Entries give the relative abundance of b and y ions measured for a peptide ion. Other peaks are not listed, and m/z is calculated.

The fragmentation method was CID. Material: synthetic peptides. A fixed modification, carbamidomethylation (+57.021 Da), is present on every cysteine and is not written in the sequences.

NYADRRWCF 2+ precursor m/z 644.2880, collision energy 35
(278.11 3) [b_2]
(326.12 4) [y_2]
(349.15 3) [b_3]
(388.69 5) [b_6^2+]
(412.70 100) [y_5^2+]
(464.18 4) [b_4]
(470.22 3) [y_6^2+]
(481.73 5) [b_7^2+]
(505.73 4) [y_7^2+]
(512.20 2) [y_3]
(561.75 18) [b_8^2+]
(587.27 4) [y_8^2+]
(620.28 1) [b_5]
(668.30 3) [y_4]
(776.38 3) [b_6]
(824.40 5) [y_5]
(939.43 1) [y_6]
(1010.46 1) [y_7]
(1122.49 1) [b_8]

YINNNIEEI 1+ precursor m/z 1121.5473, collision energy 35
(391.20 5) [b_3]
(503.27 2) [y_4]
(505.24 7) [b_4]
(617.31 9) [y_5]
(619.28 31) [b_5]
(731.36 21) [y_6]
(732.37 94) [b_6]
(845.40 36) [y_7]
(861.41 34) [b_7]
(958.48 3) [y_8]
(990.45 100) [b_8]

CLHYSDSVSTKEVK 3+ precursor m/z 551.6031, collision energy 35
(206.09 1) [b_3^2+]
(246.18 61) [y_2]
(252.16 1) [y_4^2+]
(274.12 6) [b_2]
(302.69 2) [y_5^2+]
(331.14 1) [b_5^2+]
(346.20 13) [y_6^2+]
(375.22 2) [y_3]
(388.66 2) [b_6^2+]
(395.74 3) [y_7^2+]
(411.18 12) [b_3]
(432.17 8) [b_7^2+]
(439.25 42) [y_8^2+]
(481.71 3) [b_8^2+]
(496.77 3) [y_9^2+]
(503.32 10) [y_4]
(525.22 5) [b_9^2+]
(540.28 46) [y_10^2+]
(574.24 5) [b_4]
(575.75 3) [b_10^2+]
(604.37 13) [y_5]
(621.81 28) [y_11^2+]
(639.79 9) [b_11^2+]
(661.28 3) [b_5]
(690.34 98) [y_12^2+]
(691.40 66) [y_6]
(704.31 100) [b_12^2+]
(746.89 3) [y_13^2+]
(753.85 12) [b_13^2+]
(776.30 27) [b_6]
(790.47 4) [y_7]
(863.34 21) [b_7]
(877.50 3) [y_8]
(962.40 8) [b_8]
(992.53 1) [y_9]
(1049.44 4) [b_9]
(1079.56 3) [y_10]
(1150.48 3) [b_10]
(1242.62 1) [y_11]
(1278.58 1) [b_11]

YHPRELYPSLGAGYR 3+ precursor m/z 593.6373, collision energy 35
(175.12 1) [y_1]
(198.11 1) [y_3^2+]
(199.59 1) [b_3^2+]
(262.13 2) [y_5^2+]
(277.65 1) [b_4^2+]
(301.13 19) [b_2]
(338.18 1) [y_2]
(342.17 1) [b_5^2+]
(362.19 1) [y_7^2+]
(395.20 3) [y_3]
(398.71 3) [b_6^2+]
(410.72 16) [y_8^2+]
(466.24 7) [y_4]
(480.24 21) [b_7^2+]
(492.25 6) [y_9^2+]
(523.26 13) [y_5]
(528.77 4) [b_8^2+]
(554.28 4) [b_4]
(572.28 27) [b_9^2+]
(613.31 2) [y_11^2+]
(628.82 9) [b_10^2+]
(636.35 6) [y_6]
(657.34 5) [b_11^2+]
(683.33 4) [b_5]
(691.36 5) [y_12^2+]
(692.85 3) [b_12^2+]
(721.36 2) [b_13^2+]
(723.38 9) [y_7]
(739.89 100) [y_13^2+]
(796.41 5) [b_6]
(808.42 3) [y_14^2+]
(820.43 11) [y_8]
(959.47 9) [b_7]
(983.49 2) [y_9]
(1056.53 1) [b_8]
(1096.58 1) [y_10]
(1143.56 1) [b_9]

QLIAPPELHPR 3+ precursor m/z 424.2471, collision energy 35
(175.12 5) [y_1]
(205.12 2) [y_3^2+]
(242.15 4) [b_2]
(261.66 7) [y_4^2+]
(272.17 13) [y_2]
(326.18 5) [y_5^2+]
(355.23 5) [b_3]
(374.71 94) [y_6^2+]
(409.23 100) [y_3]
(423.24 2) [y_7^2+]
(458.75 82) [y_8^2+]
(500.28 9) [b_9^2+]
(515.30 25) [y_9^2+]
(522.31 12) [y_4]
(523.32 2) [b_5]
(548.81 4) [b_10^2+]
(571.84 1) [y_10^2+]
(620.38 1) [b_6]
(651.36 9) [y_5]
(748.41 22) [y_6]
(749.42 12) [b_7]
(845.46 1) [y_7]